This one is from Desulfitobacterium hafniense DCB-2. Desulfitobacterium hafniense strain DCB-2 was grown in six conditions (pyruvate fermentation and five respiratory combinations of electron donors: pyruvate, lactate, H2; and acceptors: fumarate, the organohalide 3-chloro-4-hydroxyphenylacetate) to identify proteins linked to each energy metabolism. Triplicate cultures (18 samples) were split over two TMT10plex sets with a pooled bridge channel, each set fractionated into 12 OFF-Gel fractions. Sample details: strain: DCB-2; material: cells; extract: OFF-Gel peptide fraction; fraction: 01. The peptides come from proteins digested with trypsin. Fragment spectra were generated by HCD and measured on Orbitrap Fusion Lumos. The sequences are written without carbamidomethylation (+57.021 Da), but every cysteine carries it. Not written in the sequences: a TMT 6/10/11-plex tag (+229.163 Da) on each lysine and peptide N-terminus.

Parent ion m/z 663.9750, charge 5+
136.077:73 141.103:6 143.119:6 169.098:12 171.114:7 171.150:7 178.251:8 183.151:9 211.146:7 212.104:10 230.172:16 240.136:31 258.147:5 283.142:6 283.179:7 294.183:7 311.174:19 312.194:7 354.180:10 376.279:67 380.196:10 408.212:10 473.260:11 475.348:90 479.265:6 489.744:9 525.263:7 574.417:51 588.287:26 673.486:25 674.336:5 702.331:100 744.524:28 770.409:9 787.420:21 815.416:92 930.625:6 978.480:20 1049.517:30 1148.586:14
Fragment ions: y1 +K = 376.279, y2 +V = 475.348, y3 +V = 574.417, y4 +V = 673.486, y5 +A = 744.524, y7 +SV = 930.625, b3 +GAD = 473.260, b4 +N[Deamidated] = 588.287, b5 +N = 702.331, b6 +L = 815.416, b7 +Y = 978.480, b8 +A = 1049.517, b9 +V = 1148.586, a5 = 674.336, a6 = 787.420, internal-PA-CO = 141.103, internal-AV-CO = 143.119, internal-PA = 169.098, internal-AV = 171.114, internal-PL-CO = 183.151, internal-PL = 211.146, internal-NP = 212.104, internal-PAA = 240.136, internal-VGT = 258.147, internal-ANP = 283.142, internal-TPL-H2O = 294.183, internal-PAAA = 311.174, internal-TPL = 312.194, internal-ANPA = 354.180, imm(Y) = 136.077, cleaved tag = 230.172
Leading candidate: GADN[Deamidated]NLYAVGTPLTSSVANPAAASVAVVVK
Reliability: probable, 85%
Modified residues: deamidation on N4; Formula: C141[13C]8H245N35[15N]2O47; Error: +7.8 ppm; Bond coverage: 13 of 29; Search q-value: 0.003; Taxon: Desulfitobacterium hafniense